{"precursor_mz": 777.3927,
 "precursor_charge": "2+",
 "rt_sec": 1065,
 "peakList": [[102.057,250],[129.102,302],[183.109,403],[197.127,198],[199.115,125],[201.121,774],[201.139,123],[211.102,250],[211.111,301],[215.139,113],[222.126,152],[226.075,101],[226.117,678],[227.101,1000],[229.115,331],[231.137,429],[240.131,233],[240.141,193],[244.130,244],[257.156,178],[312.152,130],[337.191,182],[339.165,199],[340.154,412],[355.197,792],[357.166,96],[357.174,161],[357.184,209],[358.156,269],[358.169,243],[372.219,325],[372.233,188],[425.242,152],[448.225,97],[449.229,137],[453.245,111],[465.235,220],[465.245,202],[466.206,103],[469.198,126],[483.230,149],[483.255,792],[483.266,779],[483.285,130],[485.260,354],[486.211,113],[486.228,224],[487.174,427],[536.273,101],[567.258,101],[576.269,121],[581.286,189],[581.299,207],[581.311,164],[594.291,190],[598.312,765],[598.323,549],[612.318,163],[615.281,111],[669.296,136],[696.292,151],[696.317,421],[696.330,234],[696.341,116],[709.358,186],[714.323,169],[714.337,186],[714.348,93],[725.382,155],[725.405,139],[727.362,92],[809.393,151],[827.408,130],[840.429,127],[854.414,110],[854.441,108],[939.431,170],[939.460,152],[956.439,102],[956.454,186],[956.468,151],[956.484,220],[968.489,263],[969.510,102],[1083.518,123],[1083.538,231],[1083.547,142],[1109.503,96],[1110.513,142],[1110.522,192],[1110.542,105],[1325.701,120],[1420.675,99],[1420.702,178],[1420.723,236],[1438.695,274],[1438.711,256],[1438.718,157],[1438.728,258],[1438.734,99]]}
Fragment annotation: y2 +QP = 244.13; y3 +K = 372.22; y5 +PE = 598.32; y6 +E = 727.36; y9 +NEL = 1083.54; b2 +EV = 229.12; b3 +E = 358.16; b6 +LNE = 714.34; b7 +L = 827.41; b8 +E = 956.45; b12 = 1438.71; y2-H2O = 226.12; y2-NH3 = 227.10; y3-NH3 = 355.20; y4-H2O = 483.26; y5-NH3 = 581.30; y6-H2O = 709.36; b2-H2O = 211.11; b3-H2O = 340.15; b6-H2O = 696.32; b7-H2O = 809.39; b8-NH3 = 939.43; b12-H2O = 1420.70; a2 = 201.12; int. ELN-H2O = 339.17; int. ELN = 357.17
Best hit: EVELNELEPEKQP
Confidence: 99%
Chemical formula: C67H108N16O26
Cleavages seen: 9 of 12
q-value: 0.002
Species: Homo sapiens
Neutral mass: 1552.771 Da
Stretches of unproven order: E1-V2, N5-E6, P9-E10

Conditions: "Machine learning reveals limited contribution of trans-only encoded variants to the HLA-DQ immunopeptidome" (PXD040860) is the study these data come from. organism=Homo sapiens. Conditions of this sample: run type: fraction series; strain: IHW09023; material: HLA-homozygous B lymphoblastoid cells; medium: RPMI with 15% fetal bovine serum and sodium pyruvate; extract: HLA-DQ-bound peptides (SPVL3 antibody affinity eluate); fraction: RP-HPLC fraction 20. Data were acquired on peptides that had not been treated with a protease. Acquired on TripleTOF 5600.